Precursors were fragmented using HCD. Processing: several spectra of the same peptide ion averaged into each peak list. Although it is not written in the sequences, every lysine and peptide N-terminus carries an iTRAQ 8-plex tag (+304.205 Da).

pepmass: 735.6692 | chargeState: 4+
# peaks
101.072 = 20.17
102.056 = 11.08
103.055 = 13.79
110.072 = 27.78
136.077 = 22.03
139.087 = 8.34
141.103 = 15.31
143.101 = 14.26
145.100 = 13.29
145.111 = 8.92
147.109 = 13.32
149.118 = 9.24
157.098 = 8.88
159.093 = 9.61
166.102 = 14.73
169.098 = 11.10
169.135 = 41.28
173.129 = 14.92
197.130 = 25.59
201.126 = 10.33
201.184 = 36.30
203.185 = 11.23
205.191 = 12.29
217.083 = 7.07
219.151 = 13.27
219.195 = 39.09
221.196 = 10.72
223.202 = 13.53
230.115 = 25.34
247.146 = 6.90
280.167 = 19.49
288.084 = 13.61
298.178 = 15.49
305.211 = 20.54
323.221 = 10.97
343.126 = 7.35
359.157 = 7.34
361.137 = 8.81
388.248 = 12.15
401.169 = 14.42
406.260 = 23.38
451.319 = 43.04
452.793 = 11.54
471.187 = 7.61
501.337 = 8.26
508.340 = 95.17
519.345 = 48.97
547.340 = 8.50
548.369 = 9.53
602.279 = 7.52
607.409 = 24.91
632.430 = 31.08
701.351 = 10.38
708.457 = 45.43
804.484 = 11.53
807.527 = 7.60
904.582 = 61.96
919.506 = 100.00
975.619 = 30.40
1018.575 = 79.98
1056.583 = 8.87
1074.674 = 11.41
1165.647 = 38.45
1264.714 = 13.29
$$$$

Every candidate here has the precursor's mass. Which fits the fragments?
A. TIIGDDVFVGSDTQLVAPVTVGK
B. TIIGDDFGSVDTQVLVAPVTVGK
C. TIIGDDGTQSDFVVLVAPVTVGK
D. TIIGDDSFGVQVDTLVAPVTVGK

Option A. Ion types: b and y; matched: 16 for A, 14 for B, 14 for C and 14 for D.

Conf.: 99%
Ions assigned: 451.319: y1; 508.340: y2; 607.409: y3; 708.457: y4; 807.527: y5; 904.582: y6; 452.793: y6^2; 975.619: y7; 406.260: b1; 519.345: b2; 632.430: b3; 804.484: b5; 919.506: b6; 1018.575: b7; 1165.647: b8; 1264.714: b9; 501.337: b2-H2O; 141.103: int(AP-CO); 157.098: int(VG); 169.098: int(AP); 169.135: int(PV-CO); 173.129: int(VT-CO); 197.130: int(PV); 201.126: int(VT); 217.083: int(DT); 219.151: int(VF-CO); 230.115: int(TQ); 247.146: int(VF); 280.167: int(PVT-H2O); 288.084: int(GDD); 298.178: int(PVT); 359.157: int(VGSD); 361.137: int(GSDT); 401.169: int(IGDD); 101.072: immonium Q; 305.211: intact tag